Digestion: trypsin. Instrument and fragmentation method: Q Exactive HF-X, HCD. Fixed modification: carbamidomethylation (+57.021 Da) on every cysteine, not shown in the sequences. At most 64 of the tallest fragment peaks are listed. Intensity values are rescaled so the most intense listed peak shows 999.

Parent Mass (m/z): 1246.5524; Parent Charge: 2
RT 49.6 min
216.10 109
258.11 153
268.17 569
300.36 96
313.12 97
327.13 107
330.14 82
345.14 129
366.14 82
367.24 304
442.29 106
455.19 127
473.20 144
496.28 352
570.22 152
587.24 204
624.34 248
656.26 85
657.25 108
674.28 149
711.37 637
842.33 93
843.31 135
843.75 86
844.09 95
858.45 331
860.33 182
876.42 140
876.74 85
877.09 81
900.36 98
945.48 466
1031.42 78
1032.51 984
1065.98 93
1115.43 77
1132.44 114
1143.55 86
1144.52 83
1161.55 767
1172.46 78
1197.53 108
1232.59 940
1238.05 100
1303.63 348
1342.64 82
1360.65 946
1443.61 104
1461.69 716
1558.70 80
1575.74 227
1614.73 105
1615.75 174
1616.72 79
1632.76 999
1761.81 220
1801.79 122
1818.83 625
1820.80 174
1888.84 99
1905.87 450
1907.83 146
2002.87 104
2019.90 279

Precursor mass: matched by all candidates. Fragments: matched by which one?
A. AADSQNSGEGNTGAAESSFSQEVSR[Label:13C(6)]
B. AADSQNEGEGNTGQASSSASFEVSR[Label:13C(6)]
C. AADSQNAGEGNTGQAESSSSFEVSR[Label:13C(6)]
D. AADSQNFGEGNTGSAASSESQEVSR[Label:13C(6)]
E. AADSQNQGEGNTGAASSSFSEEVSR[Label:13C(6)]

Selected: A, AADSQNSGEGNTGAAESSFSQEVSR[Label:13C(6)].

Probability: 99%
Annotated peaks: [(1632.76, "y16"), (1032.51, "y9"), (1360.65, "y13"), (1232.59, "y11"), (1161.55, "y10"), (1461.69, "y14"), (711.37, "y6"), (1818.83, "y18"), (268.17, "y2"), (945.48, "y8"), (1905.87, "y19"), (496.28, "y4"), (1303.63, "y12"), (858.45, "y7"), (367.24, "y3"), (2019.90, "y20"), (624.34, "y5"), (1575.74, "y15"), (1761.81, "y17"), (587.24, "b6"), (860.33, "b9"), (1615.75, "y16-NH3"), (258.11, "b3"), (570.22, "b6-NH3"), (674.28, "b7"), (473.20, "b5"), (843.31, "b9-NH3"), (345.14, "b4"), (455.19, "b5-H2O"), (1801.79, "y18-NH3"), (1132.44, "b12"), (216.10, "SQ internal"), (657.25, "b7-NH3"), (327.13, "b4-H2O"), (2002.87, "y20-NH3"), (1238.05, "parent-NH3^2+"), (1888.84, "y19-NH3"), (1065.98, "y21-NH3^2+"), (842.33, "b9-H2O"), (1143.55, "y10-H2O"), (656.26, "b7-H2O"), (1144.52, "y10-NH3"), (1342.64, "y13-H2O"), (330.14, "SQN internal"), (1558.70, "y15-NH3"), (1172.46, "b13-NH3"), (1115.43, "b12-NH3")]